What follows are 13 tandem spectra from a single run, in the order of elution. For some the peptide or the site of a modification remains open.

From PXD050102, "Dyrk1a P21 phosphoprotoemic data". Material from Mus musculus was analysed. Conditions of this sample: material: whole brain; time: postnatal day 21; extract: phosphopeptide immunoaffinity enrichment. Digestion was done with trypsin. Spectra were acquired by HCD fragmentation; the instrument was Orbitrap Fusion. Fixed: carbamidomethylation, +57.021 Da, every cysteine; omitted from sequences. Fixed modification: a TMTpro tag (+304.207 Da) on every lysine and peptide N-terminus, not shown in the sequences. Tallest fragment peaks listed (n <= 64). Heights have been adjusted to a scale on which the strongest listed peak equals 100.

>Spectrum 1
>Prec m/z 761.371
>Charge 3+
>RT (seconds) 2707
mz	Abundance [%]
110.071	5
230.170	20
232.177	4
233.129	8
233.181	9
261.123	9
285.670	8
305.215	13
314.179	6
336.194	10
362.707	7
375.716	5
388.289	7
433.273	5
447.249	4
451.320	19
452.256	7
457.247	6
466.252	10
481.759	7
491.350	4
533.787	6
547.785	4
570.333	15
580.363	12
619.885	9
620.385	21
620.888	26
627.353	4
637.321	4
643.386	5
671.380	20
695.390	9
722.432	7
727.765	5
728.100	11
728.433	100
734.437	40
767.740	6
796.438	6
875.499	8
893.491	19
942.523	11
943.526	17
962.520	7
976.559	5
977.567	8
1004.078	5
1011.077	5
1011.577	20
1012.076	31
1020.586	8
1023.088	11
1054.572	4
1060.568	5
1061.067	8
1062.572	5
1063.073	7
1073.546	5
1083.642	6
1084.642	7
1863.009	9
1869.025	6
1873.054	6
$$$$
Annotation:
451.320  y1 +K
580.363  y2 +E
695.390  y3 +D
796.438  y4 +T
893.491  y5 +P
447.249  y5++
433.273  b2 +AG
570.333  b3 +H
285.670  b3++
671.380  b4 +T
336.194  b4++
466.252  b6++ +PY
547.785  b7++ +Y
962.520  y6-H3PO4
481.759  y6-H3PO4++
375.716  b5-H2O++
457.247  b6-H2O++
643.386  a4
110.071  imm(H)
305.215  cleaved tag
Leading candidate: AGHTPYYQS[Phospho]PTDEK (secure, 98%)
PTMs: phosphorylation on S9; Molecular formula: C86[13C]14H151N20[15N]4O34P; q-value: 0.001; Organism: Mus musculus; Cleavage: one end was not made by the enzyme

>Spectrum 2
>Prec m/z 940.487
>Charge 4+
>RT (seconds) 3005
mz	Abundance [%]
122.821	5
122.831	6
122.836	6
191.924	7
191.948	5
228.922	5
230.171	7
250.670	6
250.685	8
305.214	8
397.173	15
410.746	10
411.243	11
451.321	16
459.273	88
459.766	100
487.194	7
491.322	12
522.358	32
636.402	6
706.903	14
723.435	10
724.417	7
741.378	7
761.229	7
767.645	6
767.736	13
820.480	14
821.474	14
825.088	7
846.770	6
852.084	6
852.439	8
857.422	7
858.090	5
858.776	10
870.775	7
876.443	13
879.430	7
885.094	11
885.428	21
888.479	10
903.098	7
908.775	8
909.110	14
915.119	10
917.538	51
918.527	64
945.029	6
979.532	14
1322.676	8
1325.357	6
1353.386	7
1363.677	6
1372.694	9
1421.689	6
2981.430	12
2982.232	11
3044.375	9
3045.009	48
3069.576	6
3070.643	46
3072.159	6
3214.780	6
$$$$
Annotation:
451.321  y1 +K
522.358  y2 +A
636.402  y3 +N
723.435  y4 +S
820.480  y5 +P
410.746  y5++
917.538  y6 +P
459.273  y6++
706.903  b8++
888.479  b11++ +PEH
945.029  b12++ +L
857.422  b18+++
979.532  b13-H3PO4++
1322.676  b20-H3PO4++
305.214  cleaved tag
Leading candidate: NSSAQSTKPEHLS[Phospho]PSSENTAVPPSNAK at M+1 (uncertain, 45%); else NSSAQSTKPEHLS[Phospho]PSSEN[Deamidated]TAVPPSNAK (uncertain, 40%)
The 1 Da shift has two readings: isotope or deamidation.
Organism: Mus musculus

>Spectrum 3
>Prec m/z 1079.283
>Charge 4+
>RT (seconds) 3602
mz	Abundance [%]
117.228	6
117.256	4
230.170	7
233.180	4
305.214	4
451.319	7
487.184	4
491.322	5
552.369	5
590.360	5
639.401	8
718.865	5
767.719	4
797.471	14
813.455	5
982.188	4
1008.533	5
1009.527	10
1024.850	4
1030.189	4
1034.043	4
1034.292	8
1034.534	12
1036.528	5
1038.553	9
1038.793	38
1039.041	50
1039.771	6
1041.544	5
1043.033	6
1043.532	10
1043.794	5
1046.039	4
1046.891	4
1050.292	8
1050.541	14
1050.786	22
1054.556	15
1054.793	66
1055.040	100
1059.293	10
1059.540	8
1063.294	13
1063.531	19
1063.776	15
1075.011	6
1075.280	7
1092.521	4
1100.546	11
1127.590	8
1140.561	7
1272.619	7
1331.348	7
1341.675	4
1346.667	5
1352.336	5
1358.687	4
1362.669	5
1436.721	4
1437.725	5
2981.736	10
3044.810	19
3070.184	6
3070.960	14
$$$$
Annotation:
451.319  y1 +K
552.369  y2 +T
639.401  y3 +S
797.471  y5 +SA
1127.590  y8 +NTD
1436.721  y11 +PPD
718.865  y11++
1008.533  y13++ +M[Oxidation]K
590.360  b2 +ER
813.455  b5-H3PO4
1272.619  b10-H3PO4
1043.033  b17-H3PO4++
305.214  cleaved tag
1043.532  b17-H3PO4++ iso1
1437.725  y11 iso1
Leading candidate: ERPGS[Phospho]TGEGDLVSLREN[Deamidated]DM[Oxidation]KPPDNTDSASTK at M+1 (probable, 85%)
PTMs: phosphorylation on S5, deamidation on N17 and oxidation on M19; Molecular formula: C157[13C]21H294N43[15N]6O69PS; Organism: Mus musculus

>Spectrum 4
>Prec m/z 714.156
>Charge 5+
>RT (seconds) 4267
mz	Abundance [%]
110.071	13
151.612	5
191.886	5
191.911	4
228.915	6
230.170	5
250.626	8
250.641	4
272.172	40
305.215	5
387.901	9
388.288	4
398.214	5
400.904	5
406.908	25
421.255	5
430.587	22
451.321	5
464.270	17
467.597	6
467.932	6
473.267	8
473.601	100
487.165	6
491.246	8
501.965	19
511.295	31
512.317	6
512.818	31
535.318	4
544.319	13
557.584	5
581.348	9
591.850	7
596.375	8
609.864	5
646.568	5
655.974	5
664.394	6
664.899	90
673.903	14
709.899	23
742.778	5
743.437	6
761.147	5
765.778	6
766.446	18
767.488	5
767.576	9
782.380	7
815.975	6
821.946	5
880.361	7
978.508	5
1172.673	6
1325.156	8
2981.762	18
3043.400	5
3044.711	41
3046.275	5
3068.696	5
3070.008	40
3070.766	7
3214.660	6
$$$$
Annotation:
272.172  y2 +PR
512.818  b4++
581.348  b5++ +H
387.901  b5+++
609.864  b6++ +G
406.908  b6+++
430.587  b7+++ +A
709.899  b8++ +E
473.601  b8+++
766.446  b9++ +I
511.295  b9+++
815.975  b10++ +V
544.319  b10+++
742.778  b12+++ +YK
880.361  y8-H3PO4
596.375  internal-YK
110.071  imm(H)
305.215  cleaved tag
Leading candidate: AKTDHGAEIVYKS[Phospho]PVVS[Phospho]GDTS[Phospho]PR (outside chance, 20%); else AKTDHGAEIVYKS[Phospho]PVVSGDT[Phospho]S[Phospho]PR (outside chance, 10%)
The peaks do not settle the modification site.

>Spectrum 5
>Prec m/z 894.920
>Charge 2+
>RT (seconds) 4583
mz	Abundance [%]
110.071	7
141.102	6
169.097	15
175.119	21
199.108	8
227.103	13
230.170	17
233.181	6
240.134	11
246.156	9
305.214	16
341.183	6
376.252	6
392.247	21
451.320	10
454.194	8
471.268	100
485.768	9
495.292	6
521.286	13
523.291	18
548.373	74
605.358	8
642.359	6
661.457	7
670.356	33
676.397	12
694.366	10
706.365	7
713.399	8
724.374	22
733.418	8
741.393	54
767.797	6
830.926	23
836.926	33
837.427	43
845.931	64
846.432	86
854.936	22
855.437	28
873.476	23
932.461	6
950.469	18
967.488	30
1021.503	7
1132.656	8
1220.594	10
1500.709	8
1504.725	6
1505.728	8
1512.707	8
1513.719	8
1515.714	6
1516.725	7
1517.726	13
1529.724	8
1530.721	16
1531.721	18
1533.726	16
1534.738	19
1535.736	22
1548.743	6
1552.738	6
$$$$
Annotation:
175.119  y1 +R
246.156  y2 +A
471.268  y5 +PGA
392.247  b1 +S
523.291  b2 +M
670.356  b3 +F
741.393  b4 +A
967.488  b6 +PE
724.374  y8-H3PO4
950.469  y10-H3PO4
1021.503  y11-H3PO4
1220.594  b9-H3PO4
495.292  a2
642.359  a3
713.399  a4
845.931  precursor-H3PO4++
305.214  cleaved tag
846.432  precursor-H3PO4++ iso1
Leading candidate: SMFAPEPSS[Phospho]PGAAR (probable, 85%); else SMFAPEPS[Phospho]SPGAAR (outside chance, 10%)
The peaks do not settle the modification site.
PTMs: phosphorylation on S9; Molecular formula: C68[13C]7H119N18[15N]2O26PS; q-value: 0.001; Organism: Mus musculus; Cleavage: one end was not made by the enzyme

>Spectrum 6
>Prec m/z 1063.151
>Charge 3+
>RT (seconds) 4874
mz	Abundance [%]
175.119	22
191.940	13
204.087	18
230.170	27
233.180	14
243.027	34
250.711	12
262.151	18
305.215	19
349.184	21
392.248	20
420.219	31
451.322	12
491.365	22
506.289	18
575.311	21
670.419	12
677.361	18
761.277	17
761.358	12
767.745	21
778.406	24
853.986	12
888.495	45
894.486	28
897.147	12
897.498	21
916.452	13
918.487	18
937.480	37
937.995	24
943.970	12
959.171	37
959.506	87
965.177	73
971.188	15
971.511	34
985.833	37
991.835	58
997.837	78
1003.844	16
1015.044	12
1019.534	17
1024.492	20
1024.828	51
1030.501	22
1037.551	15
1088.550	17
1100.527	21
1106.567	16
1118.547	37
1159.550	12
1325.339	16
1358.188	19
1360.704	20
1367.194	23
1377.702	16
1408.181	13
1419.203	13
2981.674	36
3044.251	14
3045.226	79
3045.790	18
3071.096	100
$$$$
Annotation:
175.119  y1 +R
262.151  y2 +S
349.184  y3 +S
420.219  y4 +A
677.361  y7 +GSI
778.406  y8 +T
392.248  b1 +S
506.289  b2 +N
1118.547  y12-H3PO4
575.311  b3-H3PO4
1019.534  b7-H3PO4
1106.567  b8-H3PO4
853.986  b11-H3PO4++
937.480  b12-H3PO4++
1030.501  precursor-H3PO4+++
305.215  cleaved tag
Leading candidate: SNS[Phospho]TETLSPAKS[Phospho]PS[Phospho]SSTGSIASSR (uncertain, 40%); else SNSTETLS[Phospho]PAKS[Phospho]PSSS[Phospho]TGSIASSR (outside chance, 20%); else SNSTETLS[Phospho]PAKS[Phospho]PSS[Phospho]STGSIASSR (outside chance, 15%); else SNSTETLS[Phospho]PAKS[Phospho]PS[Phospho]SSTGSIASSR (outside chance, 10%)
The peaks do not settle the modification site.

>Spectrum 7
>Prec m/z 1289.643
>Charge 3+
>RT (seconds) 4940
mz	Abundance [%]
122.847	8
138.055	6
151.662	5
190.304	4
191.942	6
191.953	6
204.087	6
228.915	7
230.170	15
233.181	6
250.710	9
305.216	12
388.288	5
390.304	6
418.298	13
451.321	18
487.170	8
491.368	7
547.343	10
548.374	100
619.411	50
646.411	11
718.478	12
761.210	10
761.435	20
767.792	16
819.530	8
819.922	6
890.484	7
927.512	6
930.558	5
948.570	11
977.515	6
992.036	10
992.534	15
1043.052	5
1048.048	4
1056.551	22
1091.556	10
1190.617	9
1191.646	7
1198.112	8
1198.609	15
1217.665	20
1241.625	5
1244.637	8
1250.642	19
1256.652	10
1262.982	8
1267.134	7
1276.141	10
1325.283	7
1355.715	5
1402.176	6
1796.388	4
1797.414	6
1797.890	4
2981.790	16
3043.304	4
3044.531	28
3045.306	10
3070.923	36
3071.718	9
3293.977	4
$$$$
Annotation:
451.321  y1 +K
548.374  y2 +P
619.411  y3 +A
718.478  y4 +V
819.530  y5 +T
948.570  y6 +E
1217.665  y9 +PGD
418.298  b1 +I
547.343  b2 +E
646.411  b3 +V
761.435  b4 +D
890.484  b5 +E
977.515  b6 +S
1091.556  b7 +N
1190.617  b8 +V
927.512  b12++
992.036  b13++ +E
1056.551  b14++ +E
1198.112  b17++ +PGE
1241.625  b18++ +S
1402.176  b21++ +S[Phospho]PG
930.558  y6-H2O
1048.048  b14-NH3++
1276.141  b19-H3PO4++
390.304  a1
1256.652  precursor-H3PO4+++
305.216  cleaved tag
992.534  b13++ iso1
1198.609  b17++ iso1
Leading candidate: IEVDESNVGSSKEEPGESS[Phospho]PGDETVAPK at M+1 (probable, 95%)
PTMs: phosphorylation on S19; Molecular formula: C142[13C]21H265N34[15N]6O64P; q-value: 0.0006; Organism: Mus musculus

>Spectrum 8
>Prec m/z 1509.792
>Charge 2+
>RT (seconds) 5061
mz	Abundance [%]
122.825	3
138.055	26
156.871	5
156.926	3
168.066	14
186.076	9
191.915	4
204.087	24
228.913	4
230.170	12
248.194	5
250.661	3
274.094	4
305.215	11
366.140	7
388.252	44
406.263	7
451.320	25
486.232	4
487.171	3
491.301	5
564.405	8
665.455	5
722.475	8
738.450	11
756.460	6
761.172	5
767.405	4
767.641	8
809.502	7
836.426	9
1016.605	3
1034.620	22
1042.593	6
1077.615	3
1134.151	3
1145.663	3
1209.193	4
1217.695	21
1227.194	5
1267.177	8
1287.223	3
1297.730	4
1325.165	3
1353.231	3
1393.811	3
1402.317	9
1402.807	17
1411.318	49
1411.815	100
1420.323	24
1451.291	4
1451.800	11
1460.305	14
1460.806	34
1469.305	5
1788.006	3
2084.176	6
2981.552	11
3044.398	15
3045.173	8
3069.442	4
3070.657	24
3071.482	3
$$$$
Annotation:
451.320  y1 +K
564.405  y2 +L
665.455  y3 +T
722.475  y4 +G
809.502  y5 +S
1034.620  y7 +PQ
2084.176  y16
1042.593  y16++
486.232  b1 +T[Phospho]
767.405  b4 +PAL
1016.605  y7-H2O
1145.663  y8-NH3
1217.695  y20-H3PO4++
836.426  b5-H3PO4
1460.305  precursor-H3PO4++
305.215  cleaved tag
1460.806  precursor-H3PO4++ iso1
Leading candidate: T[Phospho]PALS[Phospho]PQRPLTTQQPQSGTLK at M+1 (probable, 85%)
PTMs: phosphorylation on T1 and phosphorylation on S5; Molecular formula: C113[13C]14H217N31[15N]4O44P2; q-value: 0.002; Organism: Mus musculus

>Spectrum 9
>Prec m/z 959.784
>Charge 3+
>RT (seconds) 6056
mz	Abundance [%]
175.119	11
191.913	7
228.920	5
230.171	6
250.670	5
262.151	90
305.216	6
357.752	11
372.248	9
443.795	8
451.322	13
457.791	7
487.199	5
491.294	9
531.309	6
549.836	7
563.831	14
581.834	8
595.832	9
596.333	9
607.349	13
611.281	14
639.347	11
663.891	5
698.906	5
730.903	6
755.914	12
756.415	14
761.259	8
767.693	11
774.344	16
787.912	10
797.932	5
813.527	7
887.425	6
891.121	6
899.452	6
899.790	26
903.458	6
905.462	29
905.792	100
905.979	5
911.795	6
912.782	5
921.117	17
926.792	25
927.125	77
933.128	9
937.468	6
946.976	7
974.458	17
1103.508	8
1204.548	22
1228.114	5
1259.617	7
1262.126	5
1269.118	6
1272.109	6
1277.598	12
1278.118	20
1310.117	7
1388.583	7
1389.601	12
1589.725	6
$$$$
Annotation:
175.119  y1 +R
262.151  y2 +S
611.281  y5 +SFD
774.344  y6 +Y
887.425  y7 +L
974.458  y8 +S
1103.508  y9 +E
1204.548  y10 +T
813.527  b5
457.791  b6++ +T
531.309  b7++ +M[Oxidation]
595.832  b8++ +E
639.347  b9++ +S
787.912  b12-H3PO4++
926.792  precursor-H3PO4+++
305.216  cleaved tag
596.333  b8++ iso1
927.125  precursor-H3PO4+++ iso1
Leading candidate: RAPLATM[Oxidation]ESLS[Phospho]DTESLYSFDSR at M+1 (probable, 95%)
PTMs: oxidation on M7 and phosphorylation on S11; Molecular formula: C113[13C]7H192N29[15N]2O46PS; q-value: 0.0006; Organism: Mus musculus

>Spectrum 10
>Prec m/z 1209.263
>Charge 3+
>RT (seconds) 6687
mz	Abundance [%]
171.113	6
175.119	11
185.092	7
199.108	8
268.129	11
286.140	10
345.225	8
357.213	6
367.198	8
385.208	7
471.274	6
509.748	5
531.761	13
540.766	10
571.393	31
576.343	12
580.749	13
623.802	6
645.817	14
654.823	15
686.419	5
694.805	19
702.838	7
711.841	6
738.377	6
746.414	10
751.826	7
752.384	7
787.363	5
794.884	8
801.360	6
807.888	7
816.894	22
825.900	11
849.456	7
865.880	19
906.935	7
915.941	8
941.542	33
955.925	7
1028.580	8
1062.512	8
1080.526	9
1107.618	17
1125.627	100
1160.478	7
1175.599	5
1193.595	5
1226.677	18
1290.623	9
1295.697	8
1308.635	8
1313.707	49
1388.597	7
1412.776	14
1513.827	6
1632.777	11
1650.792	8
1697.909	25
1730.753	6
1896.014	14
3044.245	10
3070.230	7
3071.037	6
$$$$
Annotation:
175.119  y1 +R
345.225  y3 +GL
571.393  y5 +LL
686.419  y6 +D
941.542  y9 +PSA
471.274  y9++
1028.580  y10 +S
1125.627  y11 +P
1226.677  y12 +T
1313.707  y13 +S
1412.776  y14 +V
1513.827  y15 +T
1697.909  y17 +PS
849.456  y17++
1896.014  y19 +PT
576.343  b2 +RD
580.749  b7++
1388.597  b9 +IN[Deamidated]
694.805  b9++
751.826  b11++ +GG
801.360  b12++ +V
1730.753  b13 +E
865.880  b13++
1107.618  y11-H2O
1295.697  y13-H2O
746.414  b4-H3PO4
1062.512  b7-H3PO4
531.761  b7-H3PO4++
1175.599  b8-H3PO4
1290.623  b9-H3PO4
645.817  b9-H3PO4++
702.838  b11-H3PO4++
1632.777  b13-H3PO4
816.894  b13-H3PO4++
915.941  b15-H3PO4++
955.925  b15-H2O++
171.113  internal-LG
185.092  internal-PS
199.108  internal-PT
286.140  internal-IN[Deamidated]G
385.208  internal-PSTV
Leading candidate: RDTS[Phospho]SNDIN[Deamidated]GGVEPTPSTVSTPSPSADLLGLR (probable, 90%)
PTMs: phosphorylation on S4 and deamidation on N9; Molecular formula: C142[13C]7H247N40[15N]2O60P; Organism: Mus musculus

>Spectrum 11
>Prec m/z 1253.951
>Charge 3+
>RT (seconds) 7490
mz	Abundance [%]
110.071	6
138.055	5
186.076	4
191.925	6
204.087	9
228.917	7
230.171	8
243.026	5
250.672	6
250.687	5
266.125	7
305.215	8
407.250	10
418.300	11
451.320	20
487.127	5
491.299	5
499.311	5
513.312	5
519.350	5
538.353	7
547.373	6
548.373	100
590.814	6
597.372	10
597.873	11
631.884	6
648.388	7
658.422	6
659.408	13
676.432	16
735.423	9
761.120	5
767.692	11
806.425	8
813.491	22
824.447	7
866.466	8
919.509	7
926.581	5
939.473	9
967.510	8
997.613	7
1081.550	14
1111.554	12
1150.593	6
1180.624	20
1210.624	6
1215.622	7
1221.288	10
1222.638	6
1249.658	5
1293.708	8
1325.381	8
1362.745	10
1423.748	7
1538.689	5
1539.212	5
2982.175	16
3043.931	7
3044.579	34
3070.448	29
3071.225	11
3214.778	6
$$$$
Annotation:
451.320  y1 +K
548.373  y2 +P
676.432  y3 +Q
813.491  y4 +H
407.250  y4++
926.581  y5 +I
997.613  y6 +A
499.311  y6++
597.372  y8++ +PV
418.300  b1 +L
519.350  b2 +T
648.388  b3 +E
735.423  b4 +S
866.466  b5 +M
967.510  b6 +T
1081.550  b7 +N
1180.624  b8 +V
1293.708  b9 +L
658.422  y3-H2O
659.408  y3-NH3
631.884  y9-H3PO4++
266.125  internal-HQ
110.071  imm(H)
305.215  cleaved tag
597.873  y8++ iso1
Leading candidate: LTESMTNVLEGDSMDQDVES[Phospho]PVAIHQPK at M+1 (probable, 90%)
PTMs: phosphorylation on S20; Molecular formula: C144[13C]14H259N36[15N]4O58PS2; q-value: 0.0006; Organism: Mus musculus

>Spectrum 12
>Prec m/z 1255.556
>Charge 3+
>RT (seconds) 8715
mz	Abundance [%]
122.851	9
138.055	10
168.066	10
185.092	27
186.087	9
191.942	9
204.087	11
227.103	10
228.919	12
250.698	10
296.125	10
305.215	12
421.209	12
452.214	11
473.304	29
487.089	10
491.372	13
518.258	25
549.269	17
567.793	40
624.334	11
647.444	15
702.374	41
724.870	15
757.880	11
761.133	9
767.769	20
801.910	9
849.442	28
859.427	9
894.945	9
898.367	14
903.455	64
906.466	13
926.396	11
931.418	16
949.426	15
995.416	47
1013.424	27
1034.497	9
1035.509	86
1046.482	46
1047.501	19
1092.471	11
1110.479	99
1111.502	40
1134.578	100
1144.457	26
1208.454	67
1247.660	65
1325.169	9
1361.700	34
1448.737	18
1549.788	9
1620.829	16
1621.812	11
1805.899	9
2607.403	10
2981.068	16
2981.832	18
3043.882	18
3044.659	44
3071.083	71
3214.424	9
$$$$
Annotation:
1208.454  y10
473.304  b2 +PA
702.374  b5 +GGD
849.442  b6 +F
906.466  b7 +G
1035.509  b8 +E
1134.578  b9 +V
1247.660  b10 +L
1361.700  b11 +N
1448.737  b12 +S
1549.788  b13 +T
1620.829  b14 +A
1805.899  b16 +NA
185.092  y2-H3PO4
1013.424  y9-H3PO4
1110.479  y10-H3PO4
1144.457  y10-CH4SO
186.087  internal-AN
227.103  internal-EP
421.209  internal-EPPP
452.214  internal-PPEQ
549.269  internal-PPPEQ
305.215  cleaved tag
Leading candidate: PAGGDFGEVLNSTANATSTMTTEPPPEQM[Oxidation]TES[Phospho]P (favoured, 75%); else PAGGDFGEVLNSTANATSTMTTEPPPEQM[Oxidation]T[Phospho]ESP (outside chance, 15%)
The peaks do not settle the modification site.
Organism: Mus musculus

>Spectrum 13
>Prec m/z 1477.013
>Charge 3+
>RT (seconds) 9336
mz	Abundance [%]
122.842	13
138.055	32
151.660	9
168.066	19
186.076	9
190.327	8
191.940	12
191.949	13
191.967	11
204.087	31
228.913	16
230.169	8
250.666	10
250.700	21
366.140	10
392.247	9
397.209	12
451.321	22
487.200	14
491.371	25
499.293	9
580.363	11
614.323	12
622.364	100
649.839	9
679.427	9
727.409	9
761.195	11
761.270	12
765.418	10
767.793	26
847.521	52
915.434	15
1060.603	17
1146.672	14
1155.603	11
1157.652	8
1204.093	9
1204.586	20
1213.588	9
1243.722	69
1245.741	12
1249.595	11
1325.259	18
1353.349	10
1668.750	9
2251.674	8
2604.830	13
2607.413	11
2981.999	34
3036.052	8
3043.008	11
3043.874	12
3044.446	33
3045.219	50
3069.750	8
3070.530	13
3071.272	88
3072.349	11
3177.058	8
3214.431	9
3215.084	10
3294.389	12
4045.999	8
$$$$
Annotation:
451.321  y1 +K
580.363  y2 +E
679.427  y3 +V
847.521  y5 +PA
1146.672  y8 +PTT
1243.722  y9 +P
622.364  y9++
499.293  b2 +GH
614.323  b3 +D
727.409  b4 +L
397.209  internal-PPTT
Leading candidate: GHDLS[Phospho]PLAS[Phospho]DILTNTSGSM[Oxidation]DEGDDYLPPTTPAVEK at M+1 (outside chance, 20%); else GHDLS[Phospho]PLASDILTNTS[Phospho]GSM[Oxidation]DEGDDYLPPTTPAVEK at M+1 (outside chance, 15%); else GHDLS[Phospho]PLASDILTNTSGS[Phospho]M[Oxidation]DEGDDYLPPTTPAVEK at M+1 (outside chance, 15%); else GHDLS[Phospho]PLASDILT[Phospho]NTSGSM[Oxidation]DEGDDYLPPTTPAVEK at M+1 (outside chance, 10%)
The peaks do not settle the modification site.